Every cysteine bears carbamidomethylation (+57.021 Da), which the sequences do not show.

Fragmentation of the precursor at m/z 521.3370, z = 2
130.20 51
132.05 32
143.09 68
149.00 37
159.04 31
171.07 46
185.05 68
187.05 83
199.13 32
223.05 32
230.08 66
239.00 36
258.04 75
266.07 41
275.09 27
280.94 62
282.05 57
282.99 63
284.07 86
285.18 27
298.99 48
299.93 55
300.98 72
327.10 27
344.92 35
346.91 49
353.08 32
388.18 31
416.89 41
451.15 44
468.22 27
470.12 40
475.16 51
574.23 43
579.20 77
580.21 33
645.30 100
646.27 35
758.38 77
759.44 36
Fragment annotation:
mz,ion
143.09,a2
171.07,b2
266.07,b3-H2O
275.09,y2
284.07,b3
388.18,y3
468.22,b5
475.16,y4
574.23,y5
645.30,y6
646.27,y6 isotope
758.38,y7
759.44,y7 isotope
Rank 1: GIILAVSIQK, probability 99%
Modified residues: none; Matched intensity: 34%; Bond coverage: 7 of 9; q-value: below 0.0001; Taxon: Trichodesmium erythraeum

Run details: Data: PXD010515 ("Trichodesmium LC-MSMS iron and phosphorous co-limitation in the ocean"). Sample source (organism): Trichodesmium erythraeum IMS101. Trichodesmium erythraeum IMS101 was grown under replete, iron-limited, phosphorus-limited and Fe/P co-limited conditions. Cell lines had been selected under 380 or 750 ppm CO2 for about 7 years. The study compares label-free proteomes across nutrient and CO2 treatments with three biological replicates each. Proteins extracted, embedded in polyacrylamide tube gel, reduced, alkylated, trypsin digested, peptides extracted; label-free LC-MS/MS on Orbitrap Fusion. Sample details: strain: IMS101. The protein sample was treated with trypsin for digestion. The measurements were made on Orbitrap Fusion. Low-resolution MS/MS; allow 0.5 m/z on fragment masses.